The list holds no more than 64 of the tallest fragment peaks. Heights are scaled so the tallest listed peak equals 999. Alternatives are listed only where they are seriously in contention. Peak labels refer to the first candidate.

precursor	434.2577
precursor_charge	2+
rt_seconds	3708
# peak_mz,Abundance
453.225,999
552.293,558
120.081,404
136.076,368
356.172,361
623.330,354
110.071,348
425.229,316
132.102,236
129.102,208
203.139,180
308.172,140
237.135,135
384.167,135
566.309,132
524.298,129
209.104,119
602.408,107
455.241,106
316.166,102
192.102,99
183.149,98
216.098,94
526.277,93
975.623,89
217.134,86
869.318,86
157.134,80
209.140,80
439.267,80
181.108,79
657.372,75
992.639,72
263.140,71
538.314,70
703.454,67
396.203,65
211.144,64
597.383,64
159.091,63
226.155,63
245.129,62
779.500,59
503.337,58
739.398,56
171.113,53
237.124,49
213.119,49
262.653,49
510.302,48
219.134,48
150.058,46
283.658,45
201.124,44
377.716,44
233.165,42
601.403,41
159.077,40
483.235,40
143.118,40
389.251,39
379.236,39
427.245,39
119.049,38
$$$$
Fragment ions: 132.102 (y1), 203.139 (y2), 439.267 (y4), 510.302 (y5), 657.372 (y6), 377.716 (y7^2+), 211.144 (b2), 566.309 (b5), 283.658 (b5^2+), 183.149 (a2), 538.314 (a5), 308.172 (int AHV), 316.166 (int PFA), 356.172 (int FAH), 453.225 (int PFAH), 455.241 (int FAHV), 552.293 (int PFAHV), 623.330 (int PFAHVA), 110.071 (immonium H), 120.081 (immonium F)
Call: LPFAHVAI
Est. probability: 99%
PTMs: none; Formula: C43H66N10O9; Mass error: -0.7 ppm; Backbone bonds with an ion: 7 of 7; Protein match: Cytochrome b-c1 complex subunit 1, mitochondrial (UQCRC1, P31930); Organism: Homo sapiens; Residues whose order the peaks leave open: none

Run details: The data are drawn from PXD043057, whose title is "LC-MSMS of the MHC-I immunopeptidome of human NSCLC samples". The sample is from Homo sapiens. Experimental condition: material: lung tumor tissue; clinical group: non-small cell lung carcinoma; extract: MHC class I immunoprecipitation (W6/32), eluted peptides. No protease digestion was performed before the peptides were measured. Acquisition was done on orbitrap.